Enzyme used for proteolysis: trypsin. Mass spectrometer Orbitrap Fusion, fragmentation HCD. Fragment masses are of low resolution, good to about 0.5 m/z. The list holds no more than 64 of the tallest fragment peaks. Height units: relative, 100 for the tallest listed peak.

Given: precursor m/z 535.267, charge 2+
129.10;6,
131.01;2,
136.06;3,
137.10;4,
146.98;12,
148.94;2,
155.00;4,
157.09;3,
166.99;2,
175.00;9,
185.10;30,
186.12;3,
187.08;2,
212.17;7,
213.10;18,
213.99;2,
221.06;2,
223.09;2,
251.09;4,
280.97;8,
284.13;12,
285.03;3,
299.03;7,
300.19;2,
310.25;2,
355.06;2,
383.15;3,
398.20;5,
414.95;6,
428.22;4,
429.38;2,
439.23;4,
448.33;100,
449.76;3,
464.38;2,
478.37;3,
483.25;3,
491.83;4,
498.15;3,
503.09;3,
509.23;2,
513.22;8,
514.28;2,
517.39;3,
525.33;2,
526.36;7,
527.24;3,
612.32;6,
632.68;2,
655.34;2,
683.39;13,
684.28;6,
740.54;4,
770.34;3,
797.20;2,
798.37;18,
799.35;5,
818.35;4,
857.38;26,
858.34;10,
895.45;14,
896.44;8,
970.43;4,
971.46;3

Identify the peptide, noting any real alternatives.
SSPDAVDSVGK[+8.0142] (99%)

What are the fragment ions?
y1 at 155.00 | y2 at 212.17 | y4 at 398.20 | y5 at 513.22 | y6 at 612.32 | y7 at 683.39 | y8 at 798.37 | y9 at 895.45 | y9^2 at 448.33 | b2 at 175.00 | y1-H2O at 137.10 | b2-H2O at 157.09 | a2 at 146.98 | y5 iso1 at 514.28 | y7 iso1 at 684.28 | y8 iso1 at 799.35 | y9 iso1 at 896.44

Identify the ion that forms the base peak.
m/z 448.33 is assigned as y9^2, that is, the last 9 residues (PDAVDSVGK), charge 2+.

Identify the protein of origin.
Sterol O-acyltransferase 2 (ARE2, P53629), residues 175 to 185.